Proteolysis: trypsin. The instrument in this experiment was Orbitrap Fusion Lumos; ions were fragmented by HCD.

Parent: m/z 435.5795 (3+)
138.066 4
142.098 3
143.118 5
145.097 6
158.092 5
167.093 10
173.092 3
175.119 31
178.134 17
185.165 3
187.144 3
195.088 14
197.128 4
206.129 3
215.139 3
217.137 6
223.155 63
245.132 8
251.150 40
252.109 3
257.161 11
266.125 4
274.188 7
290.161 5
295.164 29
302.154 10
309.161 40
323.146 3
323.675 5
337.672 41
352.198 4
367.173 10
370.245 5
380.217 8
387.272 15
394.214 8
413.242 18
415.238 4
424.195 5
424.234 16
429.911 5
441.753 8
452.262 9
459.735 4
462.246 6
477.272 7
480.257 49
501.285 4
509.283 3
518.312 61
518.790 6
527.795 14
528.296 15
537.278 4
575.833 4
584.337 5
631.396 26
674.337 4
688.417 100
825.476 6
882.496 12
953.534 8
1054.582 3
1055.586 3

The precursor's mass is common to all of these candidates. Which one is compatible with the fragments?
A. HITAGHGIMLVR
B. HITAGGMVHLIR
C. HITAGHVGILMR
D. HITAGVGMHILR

A: HITAGHGIMLVR.

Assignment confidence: 0.99
Fragment matches:
688.42 → y6
223.16 → a2
518.31 → y4
480.26 → b5
337.67 → b7²⁺
309.16 → b6²⁺
251.15 → b2
175.12 → y1
631.40 → y5
413.24 → y7²⁺
387.27 → y3
528.30 → y10²⁺ 13C
527.80 → y10²⁺
195.09 → int(GH)
882.50 → y8
257.16 → y2-NH3
367.17 → int(TAGH)
167.09 → int(GH-CO)
302.15 → int(GIM)
452.26 → a5
953.53 → y9
441.75 → y8²⁺
245.13 → int(IM)
394.21 → b8²⁺
477.27 → y9²⁺
274.19 → y2
825.48 → y7
145.10 → int(TA-CO)
518.79 → y10-H2O²⁺
217.14 → int(IM-CO)
462.25 → b5-H2O
158.09 → y1-NH3
370.25 → y3-NH3
584.34 → y11²⁺
674.34 → b7
501.29 → y4-NH3
266.13 → int(AGH)
352.20 → b3
197.13 → int(IT-H2O)
415.24 → int(GIML)
459.74 → b9²⁺
173.09 → int(TA)
187.14 → int(IT-CO)
215.14 → int(IT)
252.11 → int(GHG)
1055.59 → y10 13C
1054.58 → y10
323.15 → int(AGHG)